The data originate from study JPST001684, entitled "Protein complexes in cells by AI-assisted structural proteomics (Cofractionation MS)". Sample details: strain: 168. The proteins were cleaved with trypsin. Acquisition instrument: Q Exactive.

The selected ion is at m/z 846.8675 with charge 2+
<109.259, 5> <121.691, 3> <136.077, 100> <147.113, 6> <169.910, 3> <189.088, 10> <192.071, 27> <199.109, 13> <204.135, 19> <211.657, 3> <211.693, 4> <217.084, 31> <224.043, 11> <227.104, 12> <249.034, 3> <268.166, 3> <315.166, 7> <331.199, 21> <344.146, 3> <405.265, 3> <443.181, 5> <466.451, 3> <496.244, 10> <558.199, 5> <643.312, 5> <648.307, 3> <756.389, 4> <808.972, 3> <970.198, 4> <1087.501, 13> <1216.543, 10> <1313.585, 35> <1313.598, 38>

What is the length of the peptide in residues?
14 residues long.

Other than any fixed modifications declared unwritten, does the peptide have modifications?
Nope.

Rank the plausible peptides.
TDYPETDDLFYEGK
Confidence: 99%
Other possibilities: n/a

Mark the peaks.
147.113	y1
204.135	y2
496.244	y4
643.312	y5
756.389	y6
1087.501	y9
1216.543	y10
1313.585	y11
217.084	b2
315.166	y3-H2O
189.088	a2
199.109	int. PE-CO
227.104	int. PE
344.146	int. DDL
443.181	int. PETD
136.077	imm Y

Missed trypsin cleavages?
No missed sites.

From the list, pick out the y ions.
y1, y2, y4, y5, y6, y9, y10 and y11.